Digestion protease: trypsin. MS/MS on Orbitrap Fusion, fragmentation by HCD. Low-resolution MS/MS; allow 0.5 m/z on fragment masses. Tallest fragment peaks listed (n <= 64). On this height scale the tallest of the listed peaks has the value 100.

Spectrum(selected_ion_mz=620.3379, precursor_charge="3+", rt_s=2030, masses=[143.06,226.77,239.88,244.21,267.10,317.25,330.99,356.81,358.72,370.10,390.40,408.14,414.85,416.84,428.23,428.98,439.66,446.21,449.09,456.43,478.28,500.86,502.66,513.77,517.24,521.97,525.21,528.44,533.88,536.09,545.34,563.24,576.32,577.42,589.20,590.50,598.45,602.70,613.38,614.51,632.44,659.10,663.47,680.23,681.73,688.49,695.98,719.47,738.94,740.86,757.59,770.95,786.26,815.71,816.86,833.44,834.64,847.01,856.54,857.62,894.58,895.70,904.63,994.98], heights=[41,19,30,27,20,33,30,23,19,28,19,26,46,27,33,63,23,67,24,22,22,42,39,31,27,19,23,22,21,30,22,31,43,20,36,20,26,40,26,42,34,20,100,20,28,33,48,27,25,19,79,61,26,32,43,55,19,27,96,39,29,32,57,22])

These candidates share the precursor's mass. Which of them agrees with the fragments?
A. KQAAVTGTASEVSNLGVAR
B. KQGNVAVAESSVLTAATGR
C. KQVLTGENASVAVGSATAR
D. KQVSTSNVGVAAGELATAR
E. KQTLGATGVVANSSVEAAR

Answer: E, KQTLGATGVVANSSVEAAR. Ion matches (b and y): 7 for A, 5 for B, 2 for C, 5 for D and 16 for E.

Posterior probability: 0.99
Interpreted peaks:
| m/z | ion |
|---|---|
| 317.25 | y3+ |
| 428.98 | b9++ |
| 446.21 | y4+ |
| 478.28 | b10++ |
| 502.66 | y10++ |
| 513.77 | b11++ |
| 528.44 | b5+ |
| 545.34 | y5+ |
| 632.44 | y6+ |
| 719.47 | y7+ |
| 757.59 | b8+ |
| 833.44 | y8+ |
| 856.54 | b9+ |
| 857.62 | b9+ isotope |
| 904.63 | y9+ |